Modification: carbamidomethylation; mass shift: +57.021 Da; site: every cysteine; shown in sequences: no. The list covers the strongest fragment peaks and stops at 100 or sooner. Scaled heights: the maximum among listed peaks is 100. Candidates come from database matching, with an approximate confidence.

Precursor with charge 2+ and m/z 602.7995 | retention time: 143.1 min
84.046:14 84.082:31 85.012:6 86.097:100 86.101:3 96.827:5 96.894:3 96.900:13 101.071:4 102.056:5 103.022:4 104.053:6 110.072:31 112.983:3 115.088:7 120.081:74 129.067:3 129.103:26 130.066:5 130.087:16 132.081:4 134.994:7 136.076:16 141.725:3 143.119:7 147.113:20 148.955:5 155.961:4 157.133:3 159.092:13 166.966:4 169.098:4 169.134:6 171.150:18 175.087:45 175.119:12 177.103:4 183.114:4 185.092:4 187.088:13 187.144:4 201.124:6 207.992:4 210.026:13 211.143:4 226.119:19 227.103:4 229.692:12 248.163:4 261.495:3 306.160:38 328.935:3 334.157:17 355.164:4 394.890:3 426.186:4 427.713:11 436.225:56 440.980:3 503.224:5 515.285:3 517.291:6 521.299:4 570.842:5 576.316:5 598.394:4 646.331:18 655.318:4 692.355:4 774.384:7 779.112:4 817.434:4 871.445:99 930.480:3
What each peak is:
- imm. E-H2O, 84.046
- imm. Q, 101.071
- imm. E, 102.056
- imm. F, 120.081
- imm. W, 159.092
- y1, 175.119
- a2, 306.160
- b2, 334.157
- internal-PQE, 355.164
- y7-NH3^2+, 427.713
- y7^2+, 436.225
- y4, 517.291
- y5, 646.331
- y6, 774.384
- y7, 871.445
Peptide matches:
1) FWPQEVWGR (99%)
Modifications: none
Intensity explained: 40%
Cleavages seen: 5 of 8
Measured neutral mass: 1203.584 Da
Stretches of unproven order: F1-W2, V6-G8

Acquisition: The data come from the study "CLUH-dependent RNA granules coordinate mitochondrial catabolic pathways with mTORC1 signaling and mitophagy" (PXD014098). The specimen is from Mus musculus. The sample: material: primary hepatocytes; genotype: liver-specific Cluh knockout. Digestion of the proteins employed trypsin. Acquired on Q Exactive with HCD.